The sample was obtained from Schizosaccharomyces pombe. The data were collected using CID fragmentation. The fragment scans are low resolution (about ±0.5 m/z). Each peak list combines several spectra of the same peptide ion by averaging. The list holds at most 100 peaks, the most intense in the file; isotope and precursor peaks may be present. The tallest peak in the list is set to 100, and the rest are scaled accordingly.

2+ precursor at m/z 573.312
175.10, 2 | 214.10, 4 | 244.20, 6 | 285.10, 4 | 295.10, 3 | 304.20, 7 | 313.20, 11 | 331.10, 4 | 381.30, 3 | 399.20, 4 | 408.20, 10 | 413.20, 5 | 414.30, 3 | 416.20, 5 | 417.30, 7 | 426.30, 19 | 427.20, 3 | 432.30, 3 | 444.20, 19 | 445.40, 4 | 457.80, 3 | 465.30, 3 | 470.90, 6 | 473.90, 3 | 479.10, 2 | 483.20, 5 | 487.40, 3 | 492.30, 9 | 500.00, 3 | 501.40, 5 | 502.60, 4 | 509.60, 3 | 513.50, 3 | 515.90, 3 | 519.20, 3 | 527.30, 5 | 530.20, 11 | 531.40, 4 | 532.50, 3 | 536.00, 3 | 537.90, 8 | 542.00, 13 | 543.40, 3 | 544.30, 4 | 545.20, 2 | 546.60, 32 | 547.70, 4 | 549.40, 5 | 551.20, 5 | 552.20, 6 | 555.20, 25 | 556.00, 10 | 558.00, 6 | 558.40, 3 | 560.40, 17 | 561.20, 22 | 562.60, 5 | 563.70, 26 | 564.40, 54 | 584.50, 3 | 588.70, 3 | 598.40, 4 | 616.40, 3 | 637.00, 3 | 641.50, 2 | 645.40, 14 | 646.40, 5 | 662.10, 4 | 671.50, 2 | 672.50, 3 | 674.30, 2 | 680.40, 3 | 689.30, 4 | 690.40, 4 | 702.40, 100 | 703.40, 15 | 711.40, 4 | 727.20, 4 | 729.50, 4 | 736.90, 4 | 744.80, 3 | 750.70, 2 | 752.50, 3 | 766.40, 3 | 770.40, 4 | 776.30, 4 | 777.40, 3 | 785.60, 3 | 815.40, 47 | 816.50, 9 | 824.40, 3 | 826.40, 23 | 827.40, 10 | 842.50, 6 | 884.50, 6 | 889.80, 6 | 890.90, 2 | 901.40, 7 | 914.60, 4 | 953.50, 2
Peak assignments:
m/z 175.10: y1 +R
m/z 304.20: y2 +E
m/z 417.30: y3 +L
m/z 645.40: y5 +DL
m/z 702.40: y6 +G
m/z 815.40: y7 +L
m/z 408.20: y7^2+
m/z 914.60: y8 +V
m/z 331.10: b4
m/z 444.20: b5 +L
m/z 616.40: b7 +GD
m/z 842.50: b9 +LL
m/z 492.30: y9-H2O^2+
m/z 214.10: b3-H2O
m/z 313.20: b4-H2O
m/z 426.30: b5-H2O
m/z 598.40: b7-H2O
m/z 711.40: b8-H2O
m/z 953.50: b10-H2O
m/z 530.20: y4 or y10^2+
m/z 564.40: prec-H2O^2+
m/z 427.20: b5-H2O iso1
m/z 445.40: b5 iso1
m/z 646.40: y5 iso1
m/z 703.40: y6 iso1
m/z 816.50: y7 iso1
First choice: SGSVLGDLLER 99%
Modified residues: none
Theoretical neutral mass: 1144.6088 Da
Backbone bonds with an ion: 8 of 10
From protein: Probable vacuolar protein sorting-associated protein 16 homolog (vps16, Q9UT38)
Protein's organism: Schizosaccharomyces pombe
Residues whose order the peaks leave open: S1-S3